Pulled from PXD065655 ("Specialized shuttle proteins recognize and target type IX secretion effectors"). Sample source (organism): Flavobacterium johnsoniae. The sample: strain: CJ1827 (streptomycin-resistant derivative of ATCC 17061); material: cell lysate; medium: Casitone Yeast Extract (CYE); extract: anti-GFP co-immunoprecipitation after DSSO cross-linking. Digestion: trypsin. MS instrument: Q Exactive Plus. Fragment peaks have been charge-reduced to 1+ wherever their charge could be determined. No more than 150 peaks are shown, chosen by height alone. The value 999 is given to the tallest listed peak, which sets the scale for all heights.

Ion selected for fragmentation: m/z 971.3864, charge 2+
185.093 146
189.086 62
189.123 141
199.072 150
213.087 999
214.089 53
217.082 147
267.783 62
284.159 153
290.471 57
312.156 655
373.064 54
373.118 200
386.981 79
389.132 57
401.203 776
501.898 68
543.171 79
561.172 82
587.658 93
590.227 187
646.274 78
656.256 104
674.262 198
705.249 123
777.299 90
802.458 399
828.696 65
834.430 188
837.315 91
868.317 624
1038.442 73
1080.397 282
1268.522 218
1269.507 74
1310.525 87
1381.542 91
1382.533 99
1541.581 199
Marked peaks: y2 (189.123), y4 (401.203), y11 (1268.522), b2 (217.082), b4 (389.132), b6 (561.172), b7 (674.262), b8 (837.315), b12 (1310.525), b13 (1381.542), b14 (1541.581), b2-H2O (199.072), b6-H2O (543.171), b7-H2O (656.256), b16-H2O^2+ (868.317), a2 (189.086), PD-CO internal (185.093), PD internal (213.087), PDV internal (312.156), C[Carbamidomethyl]PD internal (373.118), PD internal 13C (214.089)
Putative IDs:
#1 DTDGDGIYDKDDAC[Carbamidomethyl]PDVA - secure, 99%
Modified residues: carbamidomethylation on C14; Monoisotopic mass: 1940.7582 Da; Explained intensity: 70%; Cleavages seen: 9 of 17; Cleavage: one end was not made by the enzyme; Stretches of unproven order: D1-T2, D3-G4, D5-G6, D9-D12, P15-D16, V17-A18